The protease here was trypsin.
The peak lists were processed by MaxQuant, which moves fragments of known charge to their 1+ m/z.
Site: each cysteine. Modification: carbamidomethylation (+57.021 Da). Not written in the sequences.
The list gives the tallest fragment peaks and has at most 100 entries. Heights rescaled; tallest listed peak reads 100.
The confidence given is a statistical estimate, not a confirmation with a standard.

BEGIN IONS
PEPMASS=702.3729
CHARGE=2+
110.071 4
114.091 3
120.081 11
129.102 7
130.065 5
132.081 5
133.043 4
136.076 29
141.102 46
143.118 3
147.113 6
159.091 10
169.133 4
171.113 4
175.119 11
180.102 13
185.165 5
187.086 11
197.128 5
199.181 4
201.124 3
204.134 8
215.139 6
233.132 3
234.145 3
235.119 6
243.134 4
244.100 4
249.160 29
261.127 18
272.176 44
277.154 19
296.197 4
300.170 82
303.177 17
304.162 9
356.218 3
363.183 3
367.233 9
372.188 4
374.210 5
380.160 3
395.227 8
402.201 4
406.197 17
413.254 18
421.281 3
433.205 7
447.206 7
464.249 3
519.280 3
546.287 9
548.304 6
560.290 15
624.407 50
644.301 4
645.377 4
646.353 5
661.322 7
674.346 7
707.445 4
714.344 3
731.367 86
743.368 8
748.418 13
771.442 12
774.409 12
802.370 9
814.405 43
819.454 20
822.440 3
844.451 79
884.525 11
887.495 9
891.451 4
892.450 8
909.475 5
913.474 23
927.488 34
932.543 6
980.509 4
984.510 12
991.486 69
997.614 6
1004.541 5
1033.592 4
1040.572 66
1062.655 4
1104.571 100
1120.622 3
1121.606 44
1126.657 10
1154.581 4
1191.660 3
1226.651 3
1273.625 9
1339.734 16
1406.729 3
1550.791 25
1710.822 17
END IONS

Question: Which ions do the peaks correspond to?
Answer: 175.12 -> y1, 304.16 -> y2, 433.21 -> y3, 546.29 -> y4, 674.35 -> y5, 731.37 -> y6, 844.45 -> y7, 991.49 -> y8, 1104.57 -> y9, 300.17 -> b2, 413.25 -> b3, 560.29 -> b4, 714.34 -> y6-NH3, 927.49 -> y8-CH4SO, 1040.57 -> y9-CH4SO, 1226.65 -> y10-CH4SO, 1273.63 -> y10-NH3, 272.18 -> a2, 374.21 -> internal LM[+15.9949]L, 447.21 -> internal WLM[+15.9949], 159.09 -> immonium W

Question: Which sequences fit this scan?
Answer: LWLM[+15.9949]LGQLEER 99%

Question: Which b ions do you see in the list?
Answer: b2, b3 and b4.

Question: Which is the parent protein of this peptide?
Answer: Protein STABILIZED1-like isoform X1 (LOC104243879, A0A1U7XZP6, Nicotiana sylvestris), residues 786 to 796 (shared; other genes: 4).

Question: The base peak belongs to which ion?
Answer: m/z 1104.571 is identified as y9, representing the last 9 residues (LMLGQLEER), charge 1+.